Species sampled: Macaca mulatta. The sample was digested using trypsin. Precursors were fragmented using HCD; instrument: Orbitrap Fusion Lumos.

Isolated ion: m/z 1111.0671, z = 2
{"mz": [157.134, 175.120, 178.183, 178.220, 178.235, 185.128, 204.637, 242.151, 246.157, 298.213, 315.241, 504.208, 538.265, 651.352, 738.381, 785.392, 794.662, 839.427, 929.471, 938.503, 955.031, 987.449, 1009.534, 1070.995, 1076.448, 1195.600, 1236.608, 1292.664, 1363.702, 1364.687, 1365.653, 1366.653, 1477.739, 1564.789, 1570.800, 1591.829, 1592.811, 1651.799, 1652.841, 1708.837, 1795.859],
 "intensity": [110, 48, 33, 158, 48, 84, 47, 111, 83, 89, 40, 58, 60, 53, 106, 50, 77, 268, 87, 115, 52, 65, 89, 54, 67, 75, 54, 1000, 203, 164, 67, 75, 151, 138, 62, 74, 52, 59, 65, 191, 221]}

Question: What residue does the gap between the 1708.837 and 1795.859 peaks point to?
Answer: Gap: 87.022 | Match: serine (S) | Residue mass: 87.032

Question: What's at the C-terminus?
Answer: It is arginine (R).

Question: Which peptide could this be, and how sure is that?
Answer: {"AILQSGSSNAPWAVTSLYEAR": "secure, 99%"}

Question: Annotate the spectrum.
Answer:
1292.66	y11
839.43	y7
1795.86	y17
1363.70	y12
1708.84	y16
1364.69	b14-H2O
1477.74	y13
1564.79	y14
938.50	y8
242.15	int LQ
157.13	a2
738.38	y6
298.21	b3
1009.53	y9
929.47	b10
185.13	b2
246.16	y2
1195.60	y10
1570.80	b16
538.27	y4
1651.80	y15
651.35	y5
175.12	y1

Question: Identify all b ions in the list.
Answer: b2, b3, b10 and b16.

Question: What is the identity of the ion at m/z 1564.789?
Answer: m/z 1564.789 = y14; the last 14 residues (SNAPWAVTSLYEAR), charge 1+.

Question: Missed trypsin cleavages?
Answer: No missed sites.

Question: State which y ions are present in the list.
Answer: y1, y2, y4, y5, y6, y7, y8, y9, y10, y11, y12, y13, y14, y15, y16 and y17.